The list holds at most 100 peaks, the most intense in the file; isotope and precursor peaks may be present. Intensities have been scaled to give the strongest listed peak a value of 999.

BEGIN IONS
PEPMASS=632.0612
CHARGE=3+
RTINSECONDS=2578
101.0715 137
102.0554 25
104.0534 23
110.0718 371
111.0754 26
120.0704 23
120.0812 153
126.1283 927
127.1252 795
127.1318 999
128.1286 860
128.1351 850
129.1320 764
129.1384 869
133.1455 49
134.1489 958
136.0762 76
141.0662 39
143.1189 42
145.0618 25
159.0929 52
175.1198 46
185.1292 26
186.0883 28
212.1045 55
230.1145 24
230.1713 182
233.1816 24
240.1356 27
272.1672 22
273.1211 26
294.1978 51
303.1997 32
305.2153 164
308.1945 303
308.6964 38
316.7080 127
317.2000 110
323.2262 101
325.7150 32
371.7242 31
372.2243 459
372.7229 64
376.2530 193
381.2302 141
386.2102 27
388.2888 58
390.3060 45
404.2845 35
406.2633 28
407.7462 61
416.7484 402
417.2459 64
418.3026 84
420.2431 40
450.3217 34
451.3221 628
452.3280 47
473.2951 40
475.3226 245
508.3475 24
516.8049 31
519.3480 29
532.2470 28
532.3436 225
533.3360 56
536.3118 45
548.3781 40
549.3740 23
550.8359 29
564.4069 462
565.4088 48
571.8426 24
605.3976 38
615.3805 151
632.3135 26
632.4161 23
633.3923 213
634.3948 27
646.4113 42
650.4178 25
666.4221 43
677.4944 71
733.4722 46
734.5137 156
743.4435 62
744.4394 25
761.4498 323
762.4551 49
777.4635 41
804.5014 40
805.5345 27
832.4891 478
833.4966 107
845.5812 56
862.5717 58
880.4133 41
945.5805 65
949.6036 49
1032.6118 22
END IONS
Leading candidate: [TMTpro]-AVGTQALSGAGLLK[TMTpro]
Est. probability: 99%
Elemental formula: C72[13C]14H150N18[15N]4O24 | Error: +3.9 ppm | Matched intensity: 70% | Bond coverage: 11 of 13 | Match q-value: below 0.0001 | Residues whose order the peaks leave open: T4-Q5, G9-A10
Ion assignments:
| m/z | ion |
|---|---|
| 101.0715 | immonium Q |
| 126.1283 | tag reporter |
| 127.1252 | tag reporter |
| 127.1318 | tag reporter |
| 128.1286 | tag reporter |
| 128.1351 | tag reporter |
| 129.1320 | tag reporter |
| 129.1384 | tag reporter |
| 133.1455 | tag reporter |
| 134.1489 | tag reporter |
| 186.0883 | internal GAG |
| 273.1211 | internal SGAG |
| 305.2153 | tag ion |
| 376.2530 | b1 |
| 451.3221 | y1 |
| 452.3280 | y1 iso1 |
| 475.3226 | b2 |
| 532.3436 | b3 |
| 564.4069 | y2 |
| 565.4088 | y2 iso1 |
| 615.3805 | b4-18 |
| 677.4944 | y3 |
| 734.5137 | y4 |
| 743.4435 | b5-18 |
| 761.4498 | b5 |
| 762.4551 | b5 iso1 |
| 832.4891 | b6 |
| 833.4966 | b6 iso1 |
| 862.5717 | y6 |
| 945.5805 | b7 |
| 949.6036 | y7 |
| 1032.6118 | b8 |

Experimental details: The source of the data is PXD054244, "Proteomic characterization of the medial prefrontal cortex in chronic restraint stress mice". The sample was obtained from Mus musculus. Experimental condition: material: medial prefrontal cortex. Digestion protease: trypsin. The instrument in this experiment was Orbitrap Fusion Lumos.